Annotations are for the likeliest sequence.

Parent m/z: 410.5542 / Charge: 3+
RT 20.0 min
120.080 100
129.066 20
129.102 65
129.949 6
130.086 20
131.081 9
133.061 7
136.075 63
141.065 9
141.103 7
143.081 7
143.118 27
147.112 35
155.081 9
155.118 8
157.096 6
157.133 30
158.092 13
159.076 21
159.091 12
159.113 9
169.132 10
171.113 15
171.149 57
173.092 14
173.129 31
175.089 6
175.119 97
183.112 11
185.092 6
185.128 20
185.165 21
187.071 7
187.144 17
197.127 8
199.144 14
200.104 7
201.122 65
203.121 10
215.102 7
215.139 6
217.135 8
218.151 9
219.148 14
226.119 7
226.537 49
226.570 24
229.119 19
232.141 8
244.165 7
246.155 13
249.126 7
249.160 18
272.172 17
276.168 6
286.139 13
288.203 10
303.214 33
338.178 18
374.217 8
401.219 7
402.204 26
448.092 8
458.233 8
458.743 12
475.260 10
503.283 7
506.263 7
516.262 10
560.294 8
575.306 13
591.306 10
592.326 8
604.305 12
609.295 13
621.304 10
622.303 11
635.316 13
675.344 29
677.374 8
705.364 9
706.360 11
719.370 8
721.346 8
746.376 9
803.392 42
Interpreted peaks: y1 = 175.119 | y2 = 303.214 | y4 = 475.260 | y5 = 604.305 | y6 = 675.344 | y6^2 = 338.178 | y7 = 746.376 | y8 = 803.392 | y8^2 = 402.204 | y9^2 = 458.743 | y10^2 = 516.262 | b2 = 199.144 | y1-NH3 = 158.092 | y3-NH3 = 401.219 | y4-NH3 = 458.233 | a2 = 171.149 | GAA internal = 200.104 | DLG internal = 286.139
Putative peptide: VVDLGAAEGDKR
Confidence: 99%
Modified residues: none | Molecular formula: C51H88N16O19 | Backbone bonds with an ion: 9 of 11 | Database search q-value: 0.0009 | Observed mass: 1228.641 Da

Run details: Protein digestion was performed with trypsin. Mass spectrometer: Orbitrap Exploris 480. Fragmentation method: HCD.